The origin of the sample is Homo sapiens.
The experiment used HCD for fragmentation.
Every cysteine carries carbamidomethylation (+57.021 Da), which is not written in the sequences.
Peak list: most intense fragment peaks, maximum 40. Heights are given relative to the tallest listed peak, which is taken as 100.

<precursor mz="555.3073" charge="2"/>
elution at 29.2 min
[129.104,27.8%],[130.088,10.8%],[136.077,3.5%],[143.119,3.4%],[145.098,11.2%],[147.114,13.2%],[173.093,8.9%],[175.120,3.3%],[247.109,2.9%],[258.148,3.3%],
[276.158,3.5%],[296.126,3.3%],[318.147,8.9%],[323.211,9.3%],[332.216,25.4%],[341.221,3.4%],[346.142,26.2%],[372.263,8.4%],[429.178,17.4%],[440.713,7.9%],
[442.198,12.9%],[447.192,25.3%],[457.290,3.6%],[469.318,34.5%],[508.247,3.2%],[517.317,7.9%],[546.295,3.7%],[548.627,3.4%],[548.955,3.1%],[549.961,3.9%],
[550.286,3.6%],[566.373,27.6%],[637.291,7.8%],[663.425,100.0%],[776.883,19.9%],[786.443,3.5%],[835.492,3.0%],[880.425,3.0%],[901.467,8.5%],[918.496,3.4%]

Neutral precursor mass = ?
That works out to 1108.600 Da: (m/z − 1.00728) × 2.

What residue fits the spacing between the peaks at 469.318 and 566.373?
A difference of 97.055 is observed; it matches proline (P), residue mass 97.053.

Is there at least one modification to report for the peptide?
Yes, this peptide carries cyclisation to pyroglutamate on the N-terminus.

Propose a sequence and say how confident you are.
(-17.03)-QYATPPPPKK, 99%

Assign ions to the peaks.
147.114 y1; 372.263 y3; 469.318 y4; 566.373 y5; 663.425 y6; 332.216 y6++; 346.142 b3; 447.192 b4; 129.104 y1-H2O; 130.088 y1-NH3; 429.178 b4-H2O; 247.109 a2; 318.147 a3; 145.098 int AT-CO; 173.093 int AT; 323.211 int PPK; 517.317 int PPPPK; 136.077 imm. Y

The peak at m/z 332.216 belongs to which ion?
At m/z 332.216: y6++, corresponding to the last 6 residues (PPPPKK), charge 2+.

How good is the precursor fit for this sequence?
Theoretical m/z 555.3031; mass error +7.5 ppm.

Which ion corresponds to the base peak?
m/z 663.425 corresponds to y6, i.e. the last 6 residues (PPPPKK), charge 1+.